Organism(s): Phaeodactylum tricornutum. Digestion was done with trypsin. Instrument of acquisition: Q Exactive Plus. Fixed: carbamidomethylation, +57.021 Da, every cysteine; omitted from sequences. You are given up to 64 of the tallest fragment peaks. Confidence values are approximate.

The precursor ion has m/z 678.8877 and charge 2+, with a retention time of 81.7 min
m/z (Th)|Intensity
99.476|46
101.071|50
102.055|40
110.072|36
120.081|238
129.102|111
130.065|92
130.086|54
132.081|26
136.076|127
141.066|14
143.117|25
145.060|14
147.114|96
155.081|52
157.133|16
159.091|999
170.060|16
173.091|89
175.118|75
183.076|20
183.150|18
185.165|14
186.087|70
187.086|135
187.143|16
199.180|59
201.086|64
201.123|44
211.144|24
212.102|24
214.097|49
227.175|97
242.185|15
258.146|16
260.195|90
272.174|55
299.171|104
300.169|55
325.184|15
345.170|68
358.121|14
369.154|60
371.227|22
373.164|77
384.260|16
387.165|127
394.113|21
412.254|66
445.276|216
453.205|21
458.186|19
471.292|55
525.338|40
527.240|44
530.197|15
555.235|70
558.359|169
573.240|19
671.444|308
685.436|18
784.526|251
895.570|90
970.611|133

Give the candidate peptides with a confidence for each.
EAWWIILGQLK (confident)

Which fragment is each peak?
101.07 (Imm-Q), 102.06 (a1), 129.10 (y1-18), 130.09 (y1-17), 147.11 (y1), 159.09 (Imm-W), 173.09 (a2), 183.08 (b2-18), 186.09 (GQ internal), 199.18 (II-28 internal), 201.09 (b2), 227.18 (II internal), 242.19 (y2-18), 260.20 (y2), 272.17 (WI-28 internal), 299.17 (LGQ internal), 300.17 (WI internal), 345.17 (WW-28 internal), 369.15 (b3-18), 371.23 (y3-17), 373.16 (WW internal), 387.17 (b3), 412.25 (ILGQ internal), 445.28 (y4), 555.24 (b4-18), 558.36 (y5), 573.24 (b4), 671.44 (y6), 784.53 (y7), 970.61 (y8)

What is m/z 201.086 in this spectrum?
m/z 201.086 corresponds to b2, i.e. the first 2 residues (EA), charge 1+.